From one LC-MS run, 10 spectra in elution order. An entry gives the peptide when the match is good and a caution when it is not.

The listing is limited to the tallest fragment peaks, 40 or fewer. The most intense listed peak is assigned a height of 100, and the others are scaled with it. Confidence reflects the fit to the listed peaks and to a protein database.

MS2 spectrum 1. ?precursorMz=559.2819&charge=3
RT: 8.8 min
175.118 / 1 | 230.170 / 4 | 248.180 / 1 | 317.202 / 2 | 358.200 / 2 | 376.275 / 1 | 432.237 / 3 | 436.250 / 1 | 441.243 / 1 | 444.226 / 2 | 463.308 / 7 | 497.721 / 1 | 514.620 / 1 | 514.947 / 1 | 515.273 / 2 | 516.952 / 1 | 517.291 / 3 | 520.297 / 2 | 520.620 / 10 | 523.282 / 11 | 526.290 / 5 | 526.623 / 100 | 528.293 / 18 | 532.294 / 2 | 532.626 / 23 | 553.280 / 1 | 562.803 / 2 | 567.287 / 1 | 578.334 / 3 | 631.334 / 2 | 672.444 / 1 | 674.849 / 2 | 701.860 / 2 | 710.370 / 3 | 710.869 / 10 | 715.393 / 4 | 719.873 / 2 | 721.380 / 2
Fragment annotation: 376.275 y1, 463.308 y2, 578.334 y3, 715.393 y4, 358.200 y4++, 436.250 y5++, 528.293 y7++, 317.202 b1, 562.803 y8-H3PO4++, 631.334 y9-H3PO4++, 523.282 b3-H3PO4, 432.237 b6-H3PO4++, 526.623 parent-H3PO4+++, 553.280 parent-H2O+++, 230.170 whole tag
Putative IDs: {"(tmt)-SHS(ph)PSRHDSK(tmt)": "99%"}
Residues the ladder does not order: H2-S3, P4-S5

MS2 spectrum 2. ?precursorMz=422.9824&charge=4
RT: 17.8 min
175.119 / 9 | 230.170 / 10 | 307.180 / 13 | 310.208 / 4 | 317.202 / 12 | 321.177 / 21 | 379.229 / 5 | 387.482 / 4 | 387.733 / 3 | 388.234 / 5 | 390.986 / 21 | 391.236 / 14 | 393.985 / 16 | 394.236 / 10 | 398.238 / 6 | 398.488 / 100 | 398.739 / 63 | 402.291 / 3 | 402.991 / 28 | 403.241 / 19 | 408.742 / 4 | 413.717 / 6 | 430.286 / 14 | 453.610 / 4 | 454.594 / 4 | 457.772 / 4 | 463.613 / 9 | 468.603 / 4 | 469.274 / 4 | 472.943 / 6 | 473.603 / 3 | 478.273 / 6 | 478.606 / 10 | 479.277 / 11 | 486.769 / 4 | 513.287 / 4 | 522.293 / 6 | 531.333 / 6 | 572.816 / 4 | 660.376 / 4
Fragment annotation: 175.119 y1, 310.208 y3++, 317.202 b1, 430.286 b2, 531.333 b3, 660.376 b4, 408.742 b5++, 388.234 y5-H3PO4++, 486.769 b7-H3PO4++, 402.291 a2, 398.488 parent-H3PO4++++, 230.170 whole tag, 398.739 parent-H3PO4++++ M+1
Putative IDs: {"(tmt)-SLTERSS(ph)SK(tmt)R": "55%", "(tmt)-SLTERS(ph)SSK(tmt)R": "40%", "(tmt)-SLTERSSS(ph)K(tmt)R": "5%"}

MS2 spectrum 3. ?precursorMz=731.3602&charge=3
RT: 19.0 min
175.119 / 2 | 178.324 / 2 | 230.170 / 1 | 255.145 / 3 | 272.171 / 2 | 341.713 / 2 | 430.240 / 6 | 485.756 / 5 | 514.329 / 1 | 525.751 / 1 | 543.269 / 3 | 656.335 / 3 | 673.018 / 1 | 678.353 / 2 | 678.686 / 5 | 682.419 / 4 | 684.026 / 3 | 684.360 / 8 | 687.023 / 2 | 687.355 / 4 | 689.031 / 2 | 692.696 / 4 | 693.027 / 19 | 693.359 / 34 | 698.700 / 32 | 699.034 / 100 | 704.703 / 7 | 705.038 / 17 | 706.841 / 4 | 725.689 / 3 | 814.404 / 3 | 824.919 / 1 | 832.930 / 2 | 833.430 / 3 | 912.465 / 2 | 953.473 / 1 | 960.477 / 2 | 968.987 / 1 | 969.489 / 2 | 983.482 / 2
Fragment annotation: 175.119 y1, 272.171 y2, 430.240 y4, 656.335 y6, 814.404 y8, 485.756 y9++, 543.269 y10++, 706.841 y13++, 514.329 b3, 255.145 y2-NH3, 953.473 y9-NH3, 682.419 b5-H3PO4, 341.713 b5-H3PO4++, 960.477 b7-H2O, 832.930 b14-H3PO4++, 698.700 parent-H3PO4+++, 725.689 parent-NH3+++, 230.170 whole tag, 833.430 b14-H3PO4++ M+1
Putative IDs: {"(tmt)-AGRVS(ph)PTEDRGTPEASPR": "99%"}
Residues the ladder does not order: A1-R3, V4-S5, P6-E8, G11-T12, P13-E14, A15-S16

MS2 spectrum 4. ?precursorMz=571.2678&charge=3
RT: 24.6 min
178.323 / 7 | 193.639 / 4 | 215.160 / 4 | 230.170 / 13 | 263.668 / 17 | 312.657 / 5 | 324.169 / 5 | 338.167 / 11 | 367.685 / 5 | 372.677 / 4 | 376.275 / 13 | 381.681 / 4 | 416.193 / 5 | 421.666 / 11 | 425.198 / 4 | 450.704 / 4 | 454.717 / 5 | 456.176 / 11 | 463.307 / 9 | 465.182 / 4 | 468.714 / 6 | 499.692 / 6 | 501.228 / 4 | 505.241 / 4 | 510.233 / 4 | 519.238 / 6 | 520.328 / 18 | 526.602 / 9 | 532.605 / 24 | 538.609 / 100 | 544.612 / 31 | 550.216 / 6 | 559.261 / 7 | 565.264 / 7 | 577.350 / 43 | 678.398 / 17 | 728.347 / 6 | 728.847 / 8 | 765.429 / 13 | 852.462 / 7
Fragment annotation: 376.275 y1, 463.307 y2, 520.328 y3, 577.350 y4, 678.398 y5, 765.429 y6, 852.462 y7, 193.639 b1++, 312.657 b3++, 263.668 b3-H3PO4++, 338.167 b4-H3PO4++, 381.681 b5-H3PO4++, 421.666 b5-H2O++, 425.198 b6-H3PO4++, 465.182 b6-H2O++, 468.714 b7-H3PO4++, 519.238 b8-H3PO4++, 538.609 parent-H3PO4+++, 565.264 parent-H2O+++, 230.170 whole tag
Putative IDs: {"(tmt)-RAS(ph)C(mmts)SSSTGGSK(tmt)": "99%"}
Residues the ladder does not order: A2-S3, C4-S5

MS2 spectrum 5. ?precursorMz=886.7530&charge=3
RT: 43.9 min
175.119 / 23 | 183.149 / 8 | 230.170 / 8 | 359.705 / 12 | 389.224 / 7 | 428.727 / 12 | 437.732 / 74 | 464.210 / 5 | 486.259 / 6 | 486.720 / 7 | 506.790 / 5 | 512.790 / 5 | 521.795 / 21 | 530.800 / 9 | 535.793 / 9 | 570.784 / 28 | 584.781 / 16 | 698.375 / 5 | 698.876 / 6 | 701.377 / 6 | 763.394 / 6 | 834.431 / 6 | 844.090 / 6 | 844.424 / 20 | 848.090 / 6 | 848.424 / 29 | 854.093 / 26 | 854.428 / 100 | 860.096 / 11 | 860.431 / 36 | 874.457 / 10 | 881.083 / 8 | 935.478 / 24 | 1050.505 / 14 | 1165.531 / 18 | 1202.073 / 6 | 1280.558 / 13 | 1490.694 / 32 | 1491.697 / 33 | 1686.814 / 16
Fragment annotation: 175.119 y1, 464.210 y4, 763.394 y7, 834.431 y8, 935.478 y9, 1050.505 y10, 1165.531 y11, 1280.558 y12, 1490.694 y14, 1686.814 y16, 359.705 b5++, 486.720 b7++, 584.781 b9++, 701.377 b5-NH3, 874.457 b7-H3PO4, 437.732 b7-H3PO4++, 486.259 b8-H3PO4++, 535.793 b9-H3PO4++, 698.375 b12-H3PO4++, 854.093 parent-H3PO4+++, 881.083 parent-NH3+++, 230.170 whole tag, 698.876 b12-H3PO4++ M+1, 1491.697 y14 M+1
Putative IDs: {"(tmt)-ASSSRSS(ph)PVPIDDDTASIVSSDR": "90%", "(tmt)-ASSSRS(ph)SPVPIDDDTASIVSSDR": "5%"}
Residues the ladder does not order: A1-R5, S6-S7, P8-V9, P10-I11, S17-V19, S20-D22

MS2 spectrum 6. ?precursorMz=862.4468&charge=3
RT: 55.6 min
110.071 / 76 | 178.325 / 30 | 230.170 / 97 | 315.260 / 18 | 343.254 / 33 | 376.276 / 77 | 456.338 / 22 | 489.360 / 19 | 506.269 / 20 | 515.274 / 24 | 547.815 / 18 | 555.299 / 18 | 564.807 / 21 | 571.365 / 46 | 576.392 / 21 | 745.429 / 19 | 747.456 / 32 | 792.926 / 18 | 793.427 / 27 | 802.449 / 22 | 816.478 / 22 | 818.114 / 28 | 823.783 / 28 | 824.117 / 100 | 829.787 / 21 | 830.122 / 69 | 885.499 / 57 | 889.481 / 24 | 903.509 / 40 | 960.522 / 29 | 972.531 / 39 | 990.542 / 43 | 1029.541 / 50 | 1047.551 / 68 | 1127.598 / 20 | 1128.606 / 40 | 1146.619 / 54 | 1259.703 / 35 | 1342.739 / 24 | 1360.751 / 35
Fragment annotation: 376.276 y1, 489.360 y2, 576.392 y3, 747.456 y5, 343.254 b1, 456.338 b2, 571.365 b3, 745.429 b5, 802.449 b6, 889.481 b7, 960.522 b8, 1047.551 b9, 1146.619 b10, 1259.703 b11, 1360.751 b12, 792.926 b14++, 816.478 y6-H3PO4, 903.509 y7-H3PO4, 990.542 y8-H3PO4, 1127.598 y9-H3PO4, 1029.541 b9-H2O, 1128.606 b10-H2O, 1342.739 b12-H2O, 315.260 a1, 829.787 parent-H3PO4+++, 110.071 immonium H, 230.170 whole tag, 793.427 b14++ M+1
Putative IDs: {"(tmt)-LIDSSGSASVLTHSSS(ph)GNSLK(tmt)": "90%", "(tmt)-LIDSSGSASVLTHSS(ph)SGNSLK(tmt)": "5%"}
Residues the ladder does not order: H13-S14, S15-S16, G17-N18

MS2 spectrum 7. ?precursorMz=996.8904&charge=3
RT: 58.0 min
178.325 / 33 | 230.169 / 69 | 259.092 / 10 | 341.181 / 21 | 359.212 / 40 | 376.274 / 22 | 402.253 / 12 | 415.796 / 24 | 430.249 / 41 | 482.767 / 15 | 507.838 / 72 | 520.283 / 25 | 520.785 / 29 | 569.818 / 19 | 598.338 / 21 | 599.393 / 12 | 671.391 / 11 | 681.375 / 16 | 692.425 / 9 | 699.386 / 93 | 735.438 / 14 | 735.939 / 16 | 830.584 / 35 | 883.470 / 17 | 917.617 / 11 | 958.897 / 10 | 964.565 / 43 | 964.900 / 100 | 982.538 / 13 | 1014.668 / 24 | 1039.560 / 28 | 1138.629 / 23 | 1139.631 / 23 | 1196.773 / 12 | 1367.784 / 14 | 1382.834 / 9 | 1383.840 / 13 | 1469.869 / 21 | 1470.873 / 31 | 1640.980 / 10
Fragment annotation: 376.274 y1, 830.584 y3, 415.796 y3++, 917.617 y4, 1014.668 y5, 507.838 y5++, 359.212 b1, 430.249 b2, 598.338 b4, 699.386 b5, 883.470 b7, 982.538 b8, 1039.560 b9, 1138.629 b10, 1196.773 y7-H3PO4, 1382.834 y9-H3PO4, 1469.869 y10-H3PO4, 735.438 y10-H3PO4++, 681.375 b5-H2O, 402.253 a2, 671.391 a5, 341.181 internal-APAT, 230.169 whole tag, 735.939 y10-H3PO4++ M+1, 1139.631 b10 M+1, 1383.840 y9-H3PO4 M+1, 1470.873 y10-H3PO4 M+1
Putative IDs: {"(tmt)-EAPATPSVGVIAVSGEIS(ph)PSPK(tmt)K(tmt)": "99%"}
Residues the ladder does not order: P3-A4, P6-S7, I11-S18, P21-K22

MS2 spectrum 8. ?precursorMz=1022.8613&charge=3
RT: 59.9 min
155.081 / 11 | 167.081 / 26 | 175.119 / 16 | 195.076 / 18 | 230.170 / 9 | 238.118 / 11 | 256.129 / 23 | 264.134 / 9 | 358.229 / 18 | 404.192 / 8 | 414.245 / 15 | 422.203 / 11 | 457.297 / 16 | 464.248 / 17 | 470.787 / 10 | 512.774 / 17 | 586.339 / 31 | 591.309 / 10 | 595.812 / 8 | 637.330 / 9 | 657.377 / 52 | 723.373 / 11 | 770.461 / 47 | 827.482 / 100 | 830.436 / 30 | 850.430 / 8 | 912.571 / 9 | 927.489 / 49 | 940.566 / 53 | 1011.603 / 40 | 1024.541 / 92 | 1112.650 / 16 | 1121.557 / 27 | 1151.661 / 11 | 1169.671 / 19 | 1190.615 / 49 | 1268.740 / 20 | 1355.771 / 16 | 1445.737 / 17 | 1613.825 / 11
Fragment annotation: 175.119 y1, 591.309 y5, 830.436 y8, 927.489 y9, 464.248 y9++, 1024.541 y10, 512.774 y10++, 358.229 b1, 457.297 b2, 586.339 b3, 657.377 b4, 770.461 b5, 827.482 b6, 940.566 b7, 1011.603 b8, 1112.650 b9, 1169.671 b10, 1268.740 b11, 1355.771 b12, 1190.615 y12-H3PO4, 595.812 y12-H3PO4++, 1445.737 y15-H3PO4, 723.373 y15-H3PO4++, 1613.825 y17-H3PO4, 1151.661 b10-H2O, 912.571 a7, 155.081 internal-PG, 238.118 internal-SPA-H2O, 256.129 internal-SPA, 230.170 whole tag
Putative IDs: {"(tmt)-QVEALGLATGVSPAPGTPS(ph)PPPAATVTDR": "99%"}
Residues the ladder does not order: P13-S19, P22-A24, T25-D28

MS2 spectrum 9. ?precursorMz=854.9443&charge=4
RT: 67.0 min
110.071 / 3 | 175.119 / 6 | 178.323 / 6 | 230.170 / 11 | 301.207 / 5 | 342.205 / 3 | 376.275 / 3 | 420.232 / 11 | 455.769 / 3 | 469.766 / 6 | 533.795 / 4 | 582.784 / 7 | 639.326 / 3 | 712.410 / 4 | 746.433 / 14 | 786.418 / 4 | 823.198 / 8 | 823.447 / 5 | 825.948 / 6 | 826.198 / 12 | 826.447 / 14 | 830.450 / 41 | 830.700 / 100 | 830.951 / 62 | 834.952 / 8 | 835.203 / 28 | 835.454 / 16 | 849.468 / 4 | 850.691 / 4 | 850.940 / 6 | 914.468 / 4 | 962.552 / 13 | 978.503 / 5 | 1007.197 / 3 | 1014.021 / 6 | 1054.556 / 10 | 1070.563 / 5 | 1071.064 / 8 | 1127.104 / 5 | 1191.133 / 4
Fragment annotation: 175.119 y1, 712.410 y6, 849.468 y7, 962.552 y8, 746.433 y11++, 978.503 y15++, 1014.021 y16++, 1070.563 y17++, 1127.104 y18++, 1191.133 y19++, 301.207 b1, 342.205 b4++, 582.784 b8++, 639.326 b9++, 420.232 b6-H3PO4++, 469.766 b7-H3PO4++, 533.795 b8-H3PO4++, 914.468 b15-H3PO4++, 830.450 parent-H3PO4++++, 850.691 parent-NH3++++, 110.071 immonium H, 230.170 whole tag, 830.700 parent-H3PO4++++ M+1, 830.951 parent-H3PO4++++ M+2, 850.940 parent-NH3++++ M+1, 1071.064 y17++ M+1
Putative IDs: {"(tmt)-APERS(ph)SVQLLASC(mmts)IDK(tmt)GDLHSLHSLR": "50%", "(tmt)-APERSS(ph)VQLLASC(mmts)IDK(tmt)GDLHSLHSLR": "50%"}

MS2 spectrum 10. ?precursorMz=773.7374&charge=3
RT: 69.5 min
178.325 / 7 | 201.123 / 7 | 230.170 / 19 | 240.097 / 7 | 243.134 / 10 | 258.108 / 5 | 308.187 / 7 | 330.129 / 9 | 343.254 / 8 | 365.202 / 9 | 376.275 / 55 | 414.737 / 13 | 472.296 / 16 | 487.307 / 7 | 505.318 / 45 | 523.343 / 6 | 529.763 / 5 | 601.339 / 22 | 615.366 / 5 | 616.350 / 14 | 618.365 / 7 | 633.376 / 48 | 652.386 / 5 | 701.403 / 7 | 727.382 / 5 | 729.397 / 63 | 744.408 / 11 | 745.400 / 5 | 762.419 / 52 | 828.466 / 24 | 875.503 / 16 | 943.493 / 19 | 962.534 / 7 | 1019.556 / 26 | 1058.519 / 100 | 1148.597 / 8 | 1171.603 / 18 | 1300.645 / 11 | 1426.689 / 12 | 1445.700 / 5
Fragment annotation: 376.275 y1, 505.318 y2, 633.376 y3, 762.419 y4, 875.503 y5, 962.534 y6, 1019.556 y7, 1148.597 y8, 343.254 b1, 472.296 b2, 487.307 y2-H2O, 615.366 y3-H2O, 616.350 y3-NH3, 308.187 y3-H2O++, 744.408 y4-H2O, 1426.689 b11-NH3, 201.123 internal-SL, 240.097 internal-EQ-H2O, 243.134 internal-LE, 258.108 internal-EQ, 330.129 internal-VDD, 230.170 whole tag
Putative IDs: {"(tmt)-LEQQVDDLEGSLEQEK(tmt) picked at isotope +1": "90%"}
Residues the ladder does not order: Q3-L8

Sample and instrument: The sample under study is from Mus musculus. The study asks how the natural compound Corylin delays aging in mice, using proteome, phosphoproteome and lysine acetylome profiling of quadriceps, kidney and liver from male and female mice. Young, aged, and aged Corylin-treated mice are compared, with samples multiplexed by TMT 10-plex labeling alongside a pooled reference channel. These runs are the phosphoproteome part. The sample: strain: C57BL/6J; material: quadriceps muscle; extract: TiO2 phosphopeptide enrichment (acetyl-lysine flow-through); sex: female; mixed groups: young, aged, aged + Corylin, pooled reference. Proteolytic enzyme: trypsin. Instrument used: Orbitrap Fusion Lumos.